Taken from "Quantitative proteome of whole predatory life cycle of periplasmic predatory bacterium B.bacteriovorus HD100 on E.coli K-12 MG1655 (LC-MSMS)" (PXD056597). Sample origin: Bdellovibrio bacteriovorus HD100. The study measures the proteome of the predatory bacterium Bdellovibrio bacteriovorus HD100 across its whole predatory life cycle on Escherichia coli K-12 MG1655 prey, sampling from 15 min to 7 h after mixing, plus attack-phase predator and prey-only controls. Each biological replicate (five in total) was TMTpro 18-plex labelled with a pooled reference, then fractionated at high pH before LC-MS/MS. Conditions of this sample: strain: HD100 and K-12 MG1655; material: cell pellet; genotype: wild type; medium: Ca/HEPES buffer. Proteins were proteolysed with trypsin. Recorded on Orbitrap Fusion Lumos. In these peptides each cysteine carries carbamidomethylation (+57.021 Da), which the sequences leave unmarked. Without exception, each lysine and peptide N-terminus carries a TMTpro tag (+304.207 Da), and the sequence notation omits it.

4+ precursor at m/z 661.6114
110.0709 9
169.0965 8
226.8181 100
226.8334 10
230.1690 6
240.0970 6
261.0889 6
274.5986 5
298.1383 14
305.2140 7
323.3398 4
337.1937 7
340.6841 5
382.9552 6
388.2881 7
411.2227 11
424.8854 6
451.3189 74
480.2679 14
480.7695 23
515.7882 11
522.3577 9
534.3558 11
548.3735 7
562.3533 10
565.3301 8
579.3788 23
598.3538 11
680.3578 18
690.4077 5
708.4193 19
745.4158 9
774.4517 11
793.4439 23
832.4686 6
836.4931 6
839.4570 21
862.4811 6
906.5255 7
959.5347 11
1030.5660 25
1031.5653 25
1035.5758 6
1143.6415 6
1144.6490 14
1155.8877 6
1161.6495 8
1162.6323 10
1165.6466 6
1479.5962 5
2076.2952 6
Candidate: M[Oxidation]LDILEPTQQTVDQLM[Oxidation]K
Certainty: 0.90
Mods: oxidation on M1 and oxidation on M16; Elemental formula: C102[13C]14H197N23[15N]4O37S2; Share of listed intensity explained: 24%; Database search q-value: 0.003; Organism: Bdellovibrio bacteriovorus; Precursor neutral mass: 2642.416 Da; Order not fixed by the main ion series: M1-L2, P7-L15
Assignments: 305.2140 = cleaved tag; 451.3189 = y1; 534.3558 = y2-CH4SO; 565.3301 = b2; 598.3538 = y2; 680.3578 = b3; 793.4439 = b4; 906.5255 = b5; 1035.5758 = b6